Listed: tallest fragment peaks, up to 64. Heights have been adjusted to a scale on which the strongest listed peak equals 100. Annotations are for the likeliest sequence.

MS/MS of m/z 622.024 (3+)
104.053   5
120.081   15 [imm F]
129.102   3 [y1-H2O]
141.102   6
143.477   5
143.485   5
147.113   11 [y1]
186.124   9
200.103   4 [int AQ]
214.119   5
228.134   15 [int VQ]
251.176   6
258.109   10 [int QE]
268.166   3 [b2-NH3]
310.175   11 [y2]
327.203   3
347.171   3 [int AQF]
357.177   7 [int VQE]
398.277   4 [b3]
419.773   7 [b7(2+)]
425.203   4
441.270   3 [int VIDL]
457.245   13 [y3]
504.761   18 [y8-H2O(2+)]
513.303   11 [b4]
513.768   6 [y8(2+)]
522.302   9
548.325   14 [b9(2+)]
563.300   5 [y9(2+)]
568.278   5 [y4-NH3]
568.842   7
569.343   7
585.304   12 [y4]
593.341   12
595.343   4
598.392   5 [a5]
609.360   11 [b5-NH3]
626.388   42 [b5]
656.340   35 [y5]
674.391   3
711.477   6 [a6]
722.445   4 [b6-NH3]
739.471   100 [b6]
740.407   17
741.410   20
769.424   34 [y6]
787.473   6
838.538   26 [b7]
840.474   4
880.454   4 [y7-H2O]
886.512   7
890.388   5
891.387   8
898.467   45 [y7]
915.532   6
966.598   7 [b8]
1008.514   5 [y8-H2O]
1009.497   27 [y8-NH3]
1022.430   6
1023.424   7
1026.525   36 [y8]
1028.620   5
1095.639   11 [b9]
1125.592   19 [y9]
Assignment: K[+57.0215]VIDLIVQELAQFYK
Probability: 60%
Other candidates: [+57.0215]-KVIDLIVQELAQFYK (30%)
The doubt is over which residue is modified.
From protein: Condensin complex subunit capg-1 (capg-1, G5EFJ4)

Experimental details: The sample was prepared from Caenorhabditis elegans. Proteins were digested with trypsin. Tandem mass spectra were obtained on Orbitrap Ascend.